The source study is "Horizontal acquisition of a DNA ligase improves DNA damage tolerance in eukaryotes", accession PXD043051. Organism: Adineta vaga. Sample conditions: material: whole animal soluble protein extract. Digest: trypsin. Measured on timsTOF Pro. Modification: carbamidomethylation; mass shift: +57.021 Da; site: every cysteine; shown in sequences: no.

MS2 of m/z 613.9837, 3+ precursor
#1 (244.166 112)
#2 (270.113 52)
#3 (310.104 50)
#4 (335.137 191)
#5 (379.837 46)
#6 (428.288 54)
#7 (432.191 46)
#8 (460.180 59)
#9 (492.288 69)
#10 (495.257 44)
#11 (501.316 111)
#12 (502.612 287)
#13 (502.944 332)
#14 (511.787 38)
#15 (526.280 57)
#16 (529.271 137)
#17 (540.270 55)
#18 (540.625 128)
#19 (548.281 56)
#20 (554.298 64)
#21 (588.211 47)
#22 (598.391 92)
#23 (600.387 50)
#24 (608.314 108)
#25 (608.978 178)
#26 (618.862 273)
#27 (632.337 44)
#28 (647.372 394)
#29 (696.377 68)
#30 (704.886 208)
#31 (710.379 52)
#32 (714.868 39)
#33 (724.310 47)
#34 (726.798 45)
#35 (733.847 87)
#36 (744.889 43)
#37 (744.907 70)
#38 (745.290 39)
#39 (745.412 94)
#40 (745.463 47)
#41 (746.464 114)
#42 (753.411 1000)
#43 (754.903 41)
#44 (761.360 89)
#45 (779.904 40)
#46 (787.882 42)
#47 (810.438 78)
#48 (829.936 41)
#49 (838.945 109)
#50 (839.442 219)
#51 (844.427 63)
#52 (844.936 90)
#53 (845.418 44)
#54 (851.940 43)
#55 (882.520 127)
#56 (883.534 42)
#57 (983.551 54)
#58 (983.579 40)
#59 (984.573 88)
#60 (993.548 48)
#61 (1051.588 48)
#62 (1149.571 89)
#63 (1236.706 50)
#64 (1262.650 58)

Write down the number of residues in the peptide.
Its length is 18 residues.

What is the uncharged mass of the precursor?
1838.929 Da. Working: subtract the proton mass 1.00728 from the m/z, then multiply by 3.

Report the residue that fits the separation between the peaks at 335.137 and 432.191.
The gap equals 97.054 and corresponds to proline (P), which has a residue mass of 97.053.

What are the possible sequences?
1) YGNPDGPGVTHFGIALPK, very high

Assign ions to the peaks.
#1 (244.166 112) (y2)
#2 (270.113 52) (?)
#3 (310.104 50) (?)
#4 (335.137 191) (b3)
#5 (379.837 46) (?)
#6 (428.288 54) (y4)
#7 (432.191 46) (b4)
#8 (460.180 59) (?)
#9 (492.288 69) (y9^2+)
#10 (495.257 44) (?)
#11 (501.316 111) (?)
#12 (502.612 287) (y15^3+)
#13 (502.944 332) (y15^3+ iso1)
#14 (511.787 38) (?)
#15 (526.280 57) (?)
#16 (529.271 137) (?)
#17 (540.270 55) (?)
#18 (540.625 128) (y16^3+)
#19 (548.281 56) (?)
#20 (554.298 64) (?)
#21 (588.211 47) (?)
#22 (598.391 92) (y6)
#23 (600.387 50) (?)
#24 (608.314 108) (precursor-17^3+)
#25 (608.978 178) (?)
#26 (618.862 273) (y12^2+)
#27 (632.337 44) (?)
#28 (647.372 394) (y13^2+)
#29 (696.377 68) (y14-17^2+)
#30 (704.886 208) (y14^2+)
#31 (710.379 52) (?)
#32 (714.868 39) (?)
#33 (724.310 47) (?)
#34 (726.798 45) (?)
#35 (733.847 87) (b15-17^2+)
#36 (744.889 43) (y15-17^2+)
#37 (744.907 70) (?)
#38 (745.290 39) (?)
#39 (745.412 94) (?)
#40 (745.463 47) (y7)
#41 (746.464 114) (?)
#42 (753.411 1000) (y15^2+)
#43 (754.903 41) (?)
#44 (761.360 89) (?)
#45 (779.904 40) (?)
#46 (787.882 42) (?)
#47 (810.438 78) (y16^2+)
#48 (829.936 41) (y17-18^2+)
#49 (838.945 109) (y17^2+)
#50 (839.442 219) (y17^2+ iso1)
#51 (844.427 63) (?)
#52 (844.936 90) (?)
#53 (845.418 44) (?)
#54 (851.940 43) (?)
#55 (882.520 127) (y8)
#56 (883.534 42) (?)
#57 (983.551 54) (?)
#58 (983.579 40) (y9)
#59 (984.573 88) (?)
#60 (993.548 48) (?)
#61 (1051.588 48) (?)
#62 (1149.571 89) (?)
#63 (1236.706 50) (y12)
#64 (1262.650 58) (?)